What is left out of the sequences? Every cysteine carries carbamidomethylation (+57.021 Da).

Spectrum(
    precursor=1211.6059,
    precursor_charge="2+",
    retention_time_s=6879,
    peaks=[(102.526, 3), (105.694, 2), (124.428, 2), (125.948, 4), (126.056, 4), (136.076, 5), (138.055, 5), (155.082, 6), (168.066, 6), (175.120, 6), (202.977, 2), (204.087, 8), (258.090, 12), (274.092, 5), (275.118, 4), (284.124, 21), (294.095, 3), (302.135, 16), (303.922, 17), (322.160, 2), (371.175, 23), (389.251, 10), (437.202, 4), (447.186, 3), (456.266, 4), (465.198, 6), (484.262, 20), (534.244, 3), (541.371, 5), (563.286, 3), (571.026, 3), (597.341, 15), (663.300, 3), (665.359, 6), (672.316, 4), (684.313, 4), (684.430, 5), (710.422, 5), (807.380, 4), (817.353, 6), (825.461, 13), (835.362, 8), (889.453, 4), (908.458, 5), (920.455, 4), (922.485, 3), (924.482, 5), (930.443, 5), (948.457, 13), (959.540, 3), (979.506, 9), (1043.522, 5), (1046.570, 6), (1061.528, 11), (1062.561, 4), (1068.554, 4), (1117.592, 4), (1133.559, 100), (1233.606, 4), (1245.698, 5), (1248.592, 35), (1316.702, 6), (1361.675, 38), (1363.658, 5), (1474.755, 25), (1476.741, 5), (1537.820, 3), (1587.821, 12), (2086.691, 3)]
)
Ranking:
1. ATEYPCLLILDPQNEFETLR (near certain)
PTMs: only the fixed ones; Bond coverage: 11 of 19; From protein: TBC1 domain family member 13 (Tbc1d13, Q8R3D1); Protein positions: 140-159; Taxon: Mus musculus; Residues whose order the peaks leave open: A1-E3, P5-L7, P12-Q13, N14-E15, F16-E17, T18-L19
Fragment matches:
imm. Y: 136.076
b2-H2O: 155.082
y1: 175.120
internal PC: 258.090
b3-H2O: 284.124
b3: 302.135
internal PCL: 371.175
y3: 389.251
a4: 437.202
b4-H2O: 447.186
b4: 465.198
internal PCLL: 484.262
internal PCLLI: 597.341
y5: 665.359
b7-H2O: 817.353
b7: 835.362
y7: 908.458
a8: 920.455
y15-NH3++: 922.485
b8-H2O: 930.443
b8: 948.457
y16++: 979.506
b9-H2O: 1043.522
b9: 1061.528
y9: 1133.559
y10: 1248.592
y11: 1361.675
y12: 1474.755
y13: 1587.821

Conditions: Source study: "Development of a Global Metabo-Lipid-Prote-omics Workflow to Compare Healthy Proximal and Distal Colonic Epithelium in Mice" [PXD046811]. In terms of species, the sample is from Mus musculus. Sample details: genotype: wild type; health: healthy. The protease used was trypsin. The measurements used Q Exactive HF-X as the mass spectrometer and HCD for fragmentation.